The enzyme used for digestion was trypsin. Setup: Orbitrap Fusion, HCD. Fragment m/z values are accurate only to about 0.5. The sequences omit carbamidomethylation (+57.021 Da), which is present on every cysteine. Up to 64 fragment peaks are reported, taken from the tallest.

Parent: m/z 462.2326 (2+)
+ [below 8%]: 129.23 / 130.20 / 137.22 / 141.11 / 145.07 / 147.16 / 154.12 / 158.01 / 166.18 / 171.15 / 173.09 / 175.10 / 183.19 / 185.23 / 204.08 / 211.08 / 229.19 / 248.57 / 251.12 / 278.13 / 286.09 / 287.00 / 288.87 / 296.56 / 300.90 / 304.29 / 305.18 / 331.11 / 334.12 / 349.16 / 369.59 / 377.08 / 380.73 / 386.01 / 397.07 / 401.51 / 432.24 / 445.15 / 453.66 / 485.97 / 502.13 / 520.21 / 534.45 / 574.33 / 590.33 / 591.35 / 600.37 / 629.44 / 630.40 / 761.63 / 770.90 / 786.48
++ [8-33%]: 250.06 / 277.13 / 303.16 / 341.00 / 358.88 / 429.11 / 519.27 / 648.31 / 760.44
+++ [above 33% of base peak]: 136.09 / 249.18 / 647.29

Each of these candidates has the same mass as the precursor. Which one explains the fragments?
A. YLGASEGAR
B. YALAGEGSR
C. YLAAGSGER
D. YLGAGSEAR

The answer is A, YLGASEGAR. b and y ions with a match: 10 for A, 4 for B, 7 for C and 8 for D.

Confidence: high
Peaks accounted for: 158.01 -> y1-NH3+, 175.10 -> y1+, 249.18 -> a2+, 277.13 -> b2+, 303.16 -> y3+, 334.12 -> b3+, 380.73 -> y8++, 432.24 -> y4+, 519.27 -> y5+, 520.21 -> y5+ isotope, 590.33 -> y6+, 591.35 -> y6+ isotope, 647.29 -> y7+, 648.31 -> y7+ isotope, 760.44 -> y8+, 761.63 -> y8+ isotope